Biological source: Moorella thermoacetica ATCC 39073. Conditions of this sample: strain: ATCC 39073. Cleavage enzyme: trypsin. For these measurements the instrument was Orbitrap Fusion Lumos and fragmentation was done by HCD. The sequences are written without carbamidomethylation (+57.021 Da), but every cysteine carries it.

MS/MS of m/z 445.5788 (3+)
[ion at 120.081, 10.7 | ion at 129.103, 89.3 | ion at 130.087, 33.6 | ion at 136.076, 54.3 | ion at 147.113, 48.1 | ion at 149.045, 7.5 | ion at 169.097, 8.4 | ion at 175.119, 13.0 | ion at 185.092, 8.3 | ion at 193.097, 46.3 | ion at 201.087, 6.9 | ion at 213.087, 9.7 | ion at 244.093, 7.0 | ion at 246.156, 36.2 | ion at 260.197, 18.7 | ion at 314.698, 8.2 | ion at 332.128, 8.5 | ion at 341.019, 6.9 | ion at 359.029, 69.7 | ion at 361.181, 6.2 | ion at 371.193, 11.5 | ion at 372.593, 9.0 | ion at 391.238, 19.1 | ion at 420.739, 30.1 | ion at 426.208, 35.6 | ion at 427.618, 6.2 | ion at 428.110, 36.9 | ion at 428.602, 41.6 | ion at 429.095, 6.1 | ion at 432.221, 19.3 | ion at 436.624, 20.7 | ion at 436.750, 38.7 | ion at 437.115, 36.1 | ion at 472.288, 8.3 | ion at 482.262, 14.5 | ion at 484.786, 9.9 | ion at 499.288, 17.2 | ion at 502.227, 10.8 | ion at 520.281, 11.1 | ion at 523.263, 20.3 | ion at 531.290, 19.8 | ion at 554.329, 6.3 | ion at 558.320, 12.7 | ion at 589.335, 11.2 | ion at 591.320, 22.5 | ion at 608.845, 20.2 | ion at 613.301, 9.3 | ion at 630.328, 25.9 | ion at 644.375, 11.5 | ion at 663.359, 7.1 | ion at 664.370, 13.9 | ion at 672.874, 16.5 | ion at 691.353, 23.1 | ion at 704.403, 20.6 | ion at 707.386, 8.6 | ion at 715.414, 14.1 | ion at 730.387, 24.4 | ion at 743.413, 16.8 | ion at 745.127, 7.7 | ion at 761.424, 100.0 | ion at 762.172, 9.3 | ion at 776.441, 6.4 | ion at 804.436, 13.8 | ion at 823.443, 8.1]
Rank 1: RPGDPPALVADAR (confidence 0.99)
Calculated mass: 1333.7102 Da
Intensity explained: 17%
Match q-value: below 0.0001
Precursor neutral mass: 1333.715 Da
Order not shown by the fragments: R1-D4
Fragment ions: y1 (175.119), y2 (246.156), y3 (361.181), y4 (432.221), y5 (531.290), y6 (644.375), y7 (715.414), b4 (426.208), b5 (523.263), b7 (691.353), b8 (804.436), a7 (663.359), a8 (776.441)
Further peaks fit a co-eluting peptide: KGLAEMLK (2+, m/z 445.26): y1 (147.113), y2 (260.197), y3 (391.238), b5 (499.288), y4 (520.281), y5 (591.320), b6 (630.328), y6 (704.403), b7 (743.413), y7 (761.424)